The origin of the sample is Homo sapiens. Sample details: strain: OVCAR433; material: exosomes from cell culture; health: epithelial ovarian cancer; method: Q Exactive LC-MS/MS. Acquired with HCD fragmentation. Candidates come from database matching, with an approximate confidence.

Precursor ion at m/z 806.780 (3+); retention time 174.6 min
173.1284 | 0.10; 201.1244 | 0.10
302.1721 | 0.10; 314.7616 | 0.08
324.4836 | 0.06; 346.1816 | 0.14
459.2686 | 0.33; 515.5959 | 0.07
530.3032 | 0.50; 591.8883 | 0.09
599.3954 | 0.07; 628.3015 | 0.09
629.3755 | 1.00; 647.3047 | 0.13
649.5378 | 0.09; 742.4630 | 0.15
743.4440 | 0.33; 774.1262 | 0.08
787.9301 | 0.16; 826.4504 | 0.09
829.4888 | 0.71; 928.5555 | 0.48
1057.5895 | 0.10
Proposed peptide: SITLTNLTPGTEYVVSIVALNGR
Match confidence: 99%
Theoretical neutral mass: 2417.3166 Da | Bonds covered: 11 of 22 | Protein match: Fibronectin (FN1, P02751) | Location: 1503-1525 | Order taken from the database: S1-I2, L4-L7, P9-V14, N21-R23
What each peak is:
173.13 a2
201.12 b2
302.17 b3
346.18 y3
459.27 y4
530.30 y5
629.38 y6
647.30 internal PGTEYV
742.46 y7
743.44 b7
787.93 y15^2
829.49 y8
928.56 y9